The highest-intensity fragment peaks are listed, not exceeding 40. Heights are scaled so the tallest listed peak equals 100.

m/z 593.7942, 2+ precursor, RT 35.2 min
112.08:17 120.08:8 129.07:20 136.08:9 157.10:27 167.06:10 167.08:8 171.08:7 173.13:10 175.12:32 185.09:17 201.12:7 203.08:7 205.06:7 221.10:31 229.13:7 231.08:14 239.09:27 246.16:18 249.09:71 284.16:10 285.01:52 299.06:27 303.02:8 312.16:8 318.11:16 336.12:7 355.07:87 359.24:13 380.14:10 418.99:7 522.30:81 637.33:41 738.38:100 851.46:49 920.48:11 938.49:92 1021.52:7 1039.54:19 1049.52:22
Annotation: 136.08 [imm(Y)] | 173.13 [internal SL-CO] | 175.12 [y1] | 185.09 [b2-CH4SO] | 201.12 [internal SL] | 221.10 [a2] | 229.13 [y2-NH3] | 231.08 [b2-H2O] | 246.16 [y2] | 249.09 [b2] | 318.11 [b3-H2O] | 336.12 [b3] | 359.24 [y3] | 380.14 [internal TDY] | 522.30 [y4] | 637.33 [y5] | 738.38 [y6] | 851.46 [y7] | 920.48 [y8-H2O] | 938.49 [y8] | 1021.52 [y9-H2O] | 1039.54 [y9]
Candidate: M(ox)TSLTDYIAR
Confidence: very high, 99%
Runners-up: none in contention
Precursor mass error: +3.3 ppm
Explained intensity: 65%
Bonds covered: 9 of 9
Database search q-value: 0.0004
Observed mass: 1185.574 Da
Cleavage: one end was not made by the enzyme

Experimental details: Protease for the digest: trypsin. Instrument and fragmentation method: Q Exactive, HCD.